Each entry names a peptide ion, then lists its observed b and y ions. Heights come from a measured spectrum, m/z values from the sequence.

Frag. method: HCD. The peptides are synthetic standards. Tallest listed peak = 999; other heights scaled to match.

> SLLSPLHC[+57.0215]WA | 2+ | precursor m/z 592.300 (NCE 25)
(201.123 939) "b2"
(314.207 280) "b3"
(392.184 180) "y6^2+"
(401.239 170) "b4"
(492.242 320) "y8^2+"
(547.776 60) "b9^2+"
(573.224 130) "y4"
(748.435 60) "b7"
(783.361 779) "y6"
(870.393 999) "y7"
(908.466 70) "b8"
(983.477 739) "y8"

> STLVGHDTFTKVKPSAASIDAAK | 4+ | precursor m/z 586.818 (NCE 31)
(147.113 220) "y1"
(189.087 480) "b2"
(218.150 120) "y2"
(289.187 250) "y3"
(302.171 180) "b3"
(401.239 30) "b4"
(404.214 160) "y4"
(462.937 30) "y14^3+"
(465.748 440) "y10^2+"
(511.959 20) "y15^3+"
(517.298 90) "y5"
(529.796 210) "y11^2+"
(545.642 80) "y16^3+"
(557.302 120) "b16^3+"
(579.330 50) "y12^2+"
(580.981 20) "b17^3+"
(583.984 40) "y17^3+"
(595.320 20) "b6"
(604.330 310) "y6"
(629.671 340) "y18^3+"
(643.377 120) "y13^2+"
(648.678 999) "y19^3+"
(675.367 210) "y7"
(681.701 779) "y20^3+"
(686.029 50) "b20^3+"
(693.901 150) "y14^2+"
(707.888 20) "b13^2+"
(710.347 80) "b7"
(719.395 569) "y21^3+"
(733.387 20) "b22^3+"
(746.404 160) "y8"
(753.078 30) "y22^3+"
(756.414 20) "b14^2+"
(767.435 90) "y15^2+"
(811.394 100) "b8"
(817.959 140) "y16^2+"
(833.436 140) "y9"
(835.449 40) "b16^2+"
(870.968 50) "b17^2+"
(875.473 340) "y17^2+"
(914.484 50) "b18^2+"
(930.489 969) "y10"
(958.463 30) "b9"
(972.513 170) "y19^2+"
(1022.047 20) "y20^2+"
(1058.584 110) "y11"
(1157.652 40) "y12"

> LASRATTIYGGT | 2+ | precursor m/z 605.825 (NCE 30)
(120.066 302) "y1"
(177.087 198) "y2"
(185.128 52) "b2"
(234.108 31) "y3"
(397.172 239) "y4"
(407.743 31) "b8^2+"
(428.262 31) "b4"
(546.296 42) "b11^2+"
(600.346 83) "b6"
(701.394 302) "b7"
(814.478 999) "b8"
(977.541 697) "b9"
(1026.521 62) "y10"
(1034.563 323) "b10"
(1091.584 114) "b11"

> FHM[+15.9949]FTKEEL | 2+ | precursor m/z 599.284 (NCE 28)
(132.102 100) "y1"
(261.145 40) "y2"
(285.135 999) "b2"
(390.187 30) "y3"
(432.170 190) "b3"
(469.215 140) "b7^2+"
(518.282 90) "y4"
(525.750 569) "y8^2+"
(533.737 420) "b8^2+"
(579.238 70) "b4"
(619.330 90) "y5"
(680.286 100) "b5"
(766.398 180) "y6"
(808.381 60) "b6"
(913.434 529) "y7"
(937.424 80) "b7"
(1066.466 40) "b8"

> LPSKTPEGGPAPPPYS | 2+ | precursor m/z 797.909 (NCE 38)
(211.144 50) "b2"
(269.113 90) "y2"
(298.176 20) "b3"
(366.166 300) "y3"
(426.271 50) "b4"
(463.219 999) "y4"
(482.759 20) "b10^2+"
(518.277 20) "b11^2+"
(527.319 70) "b5"
(560.271 410) "y5"
(624.372 10) "b6"
(867.457 40) "b9"
(964.510 20) "b10"
(1035.547 80) "b11"

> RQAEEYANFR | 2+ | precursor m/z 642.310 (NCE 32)
(175.119 999) "y1"
(285.167 130) "b2"
(307.648 20) "b5^2+"
(322.187 230) "y2"
(356.204 90) "b3"
(389.180 40) "b6^2+"
(424.698 60) "b7^2+"
(436.230 100) "y3"
(481.720 40) "b8^2+"
(485.247 380) "b4"
(507.267 150) "y4"
(555.254 180) "b9^2+"
(564.259 20) "y9^2+"
(614.289 909) "b5"
(670.331 719) "y5"
(777.353 470) "b6"
(799.373 370) "y6"
(848.390 539) "b7"
(928.416 200) "y7"
(962.433 759) "b8"
(999.453 539) "y8"
(1109.501 330) "b9"
(1127.512 719) "y9"

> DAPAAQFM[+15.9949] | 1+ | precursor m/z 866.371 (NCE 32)
(166.053 549) "y1"
(187.071 30) "b2"
(284.124 300) "b3"
(313.122 999) "y2"
(355.161 490) "b4"
(426.198 400) "b5"
(441.180 130) "y3"
(512.217 140) "y4"
(554.257 110) "b6"
(583.254 30) "y5"
(680.307 440) "y6"
(701.325 70) "b7"

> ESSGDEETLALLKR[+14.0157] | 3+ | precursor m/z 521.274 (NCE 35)
(189.135 280) "y1"
(217.082 150) "b2"
(272.202 40) "y4^2+"
(307.721 130) "y5^2+"
(317.230 200) "y2"
(364.263 110) "y6^2+"
(414.787 250) "y7^2+"
(430.314 380) "y3"
(479.308 160) "y8^2+"
(543.398 569) "y4"
(543.830 200) "y9^2+"
(601.343 210) "y10^2+"
(614.435 999) "y5"
(629.854 330) "y11^2+"
(673.370 140) "y12^2+"
(727.519 480) "y6"
(828.567 529) "y7"
(957.609 190) "y8"
(1086.652 50) "y9"

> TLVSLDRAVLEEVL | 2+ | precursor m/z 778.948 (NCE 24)
(132.102 100) "y1"
(215.139 150) "b2"
(231.170 300) "y2"
(314.207 50) "b3"
(360.213 100) "y3"
(478.282 100) "b9^2+"
(534.824 100) "b10^2+"
(599.346 400) "b11^2+"
(602.340 150) "y5"
(629.350 100) "b6"
(663.867 999) "b12^2+"
(713.401 300) "b13^2+"
(856.489 100) "b8"
(955.557 799) "b9"
(1068.641 400) "b10"
(1197.684 300) "b11"
(1243.689 50) "y11"
(1326.726 599) "b12"

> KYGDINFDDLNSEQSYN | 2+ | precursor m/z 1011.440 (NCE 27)
(133.061 579) "y1"
(292.166 110) "b2"
(296.124 999) "y2"
(349.187 40) "b3"
(383.156 420) "y3"
(464.214 240) "b4"
(511.215 420) "y4"
(534.735 30) "b9^2+"
(577.298 490) "b5"
(591.277 30) "b10^2+"
(640.257 60) "y5"
(648.299 80) "b11^2+"
(691.341 330) "b6"
(691.815 180) "b12^2+"
(727.289 140) "y6"
(756.336 190) "b13^2+"
(820.365 210) "b14^2+"
(838.409 460) "b7"
(841.332 180) "y7"
(863.881 539) "b15^2+"
(945.413 80) "b16^2+"
(953.436 350) "b8"
(954.416 140) "y8"
(1068.463 380) "b9"
(1069.443 90) "y9"
(1181.547 509) "b10"
(1184.470 30) "y10"
(1295.590 410) "b11"
(1331.539 20) "y11"
(1382.622 130) "b12"
(1511.665 80) "b13"

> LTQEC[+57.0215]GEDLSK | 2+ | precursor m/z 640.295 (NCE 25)
(147.113 100) "y1"
(215.139 490) "b2"
(234.145 280) "y2"
(343.198 100) "b3"
(347.229 130) "y3"
(404.679 140) "y7^2+"
(462.256 180) "y4"
(472.240 180) "b4"
(533.229 999) "y9^2+"
(583.753 689) "y10^2+"
(591.298 60) "y5"
(632.271 120) "b5"
(648.320 440) "y6"
(808.351 519) "y7"
(818.335 30) "b7"
(933.362 40) "b8"
(937.393 599) "y8"
(1046.446 30) "b9"
(1065.452 410) "y9"
(1133.478 10) "b10"
(1166.499 110) "y10"

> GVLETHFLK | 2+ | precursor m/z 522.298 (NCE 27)
(147.113 120) "y1"
(157.097 280) "b2"
(260.197 60) "y2"
(270.181 130) "b3"
(323.190 10) "y5^2+"
(387.711 30) "y6^2+"
(399.224 30) "b4"
(407.265 100) "y3"
(444.253 999) "y7^2+"
(493.787 70) "y8^2+"
(500.271 10) "b5"
(544.324 90) "y4"
(637.330 30) "b6"
(645.372 340) "y5"
(774.414 490) "y6"
(784.399 60) "b7"
(887.499 639) "y7"
(897.483 90) "b8"

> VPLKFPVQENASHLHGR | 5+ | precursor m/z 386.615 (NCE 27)
(175.119 120) "y1"
(185.103 80) "y3^2+"
(197.128 160) "b2"
(207.119 30) "y5^3+"
(232.140 430) "y2"
(236.130 20) "y6^3+"
(241.645 90) "y4^2+"
(259.809 80) "y7^3+"
(293.192 30) "b5^2+"
(310.175 500) "y5^2+"
(310.213 20) "b3"
(341.718 250) "b6^2+"
(353.691 649) "y6^2+"
(369.199 999) "y3"
(383.523 10) "y10^3+"
(389.209 470) "y7^2+"
(391.252 50) "b7^2+"
(438.307 30) "b4"
(446.231 350) "y8^2+"
(448.897 90) "y12^3+"
(455.281 30) "b8^2+"
(482.283 839) "y4"
(497.920 70) "y13^3+"
(510.752 300) "y9^2+"
(519.803 30) "b9^2+"
(540.618 90) "y14^3+"
(574.781 250) "y10^2+"
(578.313 50) "y15^3+"
(585.376 130) "b5"
(619.342 250) "y5"
(624.316 90) "y11^2+"
(672.842 300) "y12^2+"
(682.429 80) "b6"
(706.374 160) "y6"
(746.376 150) "y13^2+"
(777.411 60) "y7"
(781.497 30) "b7"
(891.454 70) "y8"
(1020.497 30) "y9"
(1148.556 10) "y10"

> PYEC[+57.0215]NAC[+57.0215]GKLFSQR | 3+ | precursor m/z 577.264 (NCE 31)
(175.119 109) "y1"
(261.123 309) "b2"
(303.178 36) "y2"
(389.732 36) "y6^2+"
(390.166 91) "b3"
(390.210 200) "y3"
(418.243 54) "y7^2+"
(498.258 91) "y8^2+"
(533.777 73) "y9^2+"
(537.278 509) "y4"
(550.197 36) "b4"
(590.798 145) "y10^2+"
(597.258 54) "b10^2+"
(650.362 527) "y5"
(664.240 54) "b5"
(670.814 527) "y11^2+"
(735.335 999) "y12^2+"
(778.457 54) "y6"
(816.867 944) "y13^2+"
(835.478 254) "y7"
(895.307 18) "b7"
(952.329 18) "b8"
(995.509 164) "y8"
(1066.546 54) "y9"
(1080.424 36) "b9"
(1180.589 54) "y10"